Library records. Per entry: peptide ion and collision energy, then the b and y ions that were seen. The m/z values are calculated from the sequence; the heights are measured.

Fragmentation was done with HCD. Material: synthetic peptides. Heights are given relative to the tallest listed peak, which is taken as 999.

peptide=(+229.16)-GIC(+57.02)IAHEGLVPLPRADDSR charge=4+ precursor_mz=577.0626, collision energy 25
262.151 / 666 y(2)
441.247 / 166 b(6)(2+)
505.768 / 250 b(7)(2+)
521.274 / 166 y(14)(3+)
590.821 / 83 b(9)(2+)
640.355 / 166 b(10)(2+)
648.357 / 250 y(12)(2+)
682.033 / 999 b(17)(3+)
712.878 / 250 y(13)(2+)
744.428 / 166 b(5)
781.408 / 166 y(14)(2+)

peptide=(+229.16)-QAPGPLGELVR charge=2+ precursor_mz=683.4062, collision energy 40
175.119 / 470 y(1)
274.187 / 50 y(2)
358.229 / 999 b(1)
387.271 / 180 y(3)
392.240 / 20 y(7)(2+)
429.266 / 559 b(2)
469.277 / 20 y(9)(2+)
516.314 / 20 y(4)
526.319 / 20 b(3)
573.336 / 60 y(5)
583.340 / 320 b(4)
686.420 / 20 y(6)
783.472 / 60 y(7)
793.477 / 60 b(6)
840.494 / 80 y(8)
850.498 / 50 b(7)
937.547 / 410 y(9)
979.541 / 110 b(8)
1008.584 / 180 y(10)
1092.625 / 40 b(9)

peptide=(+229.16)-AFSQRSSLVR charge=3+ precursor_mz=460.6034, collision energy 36
175.119 / 999 y(1)
274.187 / 110 y(2)
301.207 / 310 b(1)
359.222 / 40 y(6)(2+)
387.271 / 130 y(3)
410.237 / 170 b(5)(2+)
423.251 / 50 y(7)(2+)
448.276 / 450 b(2)
453.753 / 60 b(6)(2+)
466.767 / 40 y(8)(2+)
474.303 / 310 y(4)
497.269 / 450 b(7)(2+)
535.308 / 320 b(3)
540.301 / 490 y(9)(2+)
553.811 / 609 b(8)(2+)
561.336 / 669 y(5)
603.346 / 350 b(9)(2+)
663.366 / 140 b(4)
993.531 / 40 b(7)
1106.616 / 40 b(8)

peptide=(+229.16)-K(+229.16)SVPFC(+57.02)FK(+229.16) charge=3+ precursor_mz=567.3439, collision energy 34
294.218 / 50 b(1)(2+)
337.734 / 290 b(2)(2+)
342.191 / 20 y(3)(2+)
376.276 / 110 y(1)
387.268 / 999 b(3)(2+)
415.725 / 10 y(4)(2+)
435.794 / 40 b(4)(2+)
464.252 / 200 y(5)(2+)
509.328 / 120 b(5)(2+)
523.344 / 150 y(2)
587.428 / 30 b(1)
589.344 / 90 b(6)(2+)
662.878 / 20 b(7)(2+)
674.460 / 60 b(2)
683.375 / 180 y(3)
830.443 / 70 y(4)
927.496 / 320 y(5)
1113.596 / 10 y(7)